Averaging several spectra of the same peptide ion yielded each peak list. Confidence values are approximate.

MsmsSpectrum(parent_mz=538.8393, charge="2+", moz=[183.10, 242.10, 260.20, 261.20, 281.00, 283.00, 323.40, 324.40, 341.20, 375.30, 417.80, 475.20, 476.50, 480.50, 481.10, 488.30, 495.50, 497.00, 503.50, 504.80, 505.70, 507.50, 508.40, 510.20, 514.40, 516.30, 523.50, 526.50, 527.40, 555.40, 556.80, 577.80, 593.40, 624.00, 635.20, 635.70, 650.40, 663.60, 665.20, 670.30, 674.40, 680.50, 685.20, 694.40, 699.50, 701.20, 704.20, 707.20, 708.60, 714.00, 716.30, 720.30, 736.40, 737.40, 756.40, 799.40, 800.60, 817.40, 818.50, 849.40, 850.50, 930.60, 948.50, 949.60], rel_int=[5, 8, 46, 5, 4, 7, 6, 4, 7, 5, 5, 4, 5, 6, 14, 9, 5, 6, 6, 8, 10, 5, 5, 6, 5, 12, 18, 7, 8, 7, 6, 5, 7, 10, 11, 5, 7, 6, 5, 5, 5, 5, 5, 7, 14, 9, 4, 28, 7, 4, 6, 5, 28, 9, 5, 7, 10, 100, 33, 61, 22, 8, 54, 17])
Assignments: {"260.20": "y2", "375.30": "y3", "635.20": "y5", "736.40": "y6", "849.40": "y7", "948.50": "y8", "341.20": "b3", "555.40": "b5", "817.40": "b7", "242.10": "y2-H2O", "799.40": "b7-H2O", "674.40": "a6", "737.40": "y6+i", "818.50": "b7+i", "850.50": "y7+i", "949.60": "y8+i"}
Candidate: KVITIFDLK (high, 99%)
Modifications: none; Elemental formula: C52H89N11O13; Monoisotopic mass: 1075.6641 Da; Protein: Uncharacterized protein C1711.08 (SPBC1711.08, Q9P782); Residues: 62-70; Organism: Schizosaccharomyces pombe; Stretches of unproven order: L8-K9

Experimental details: Sample from Schizosaccharomyces pombe. Fragmentation = CID. Fragment m/z values are accurate only to about 0.5.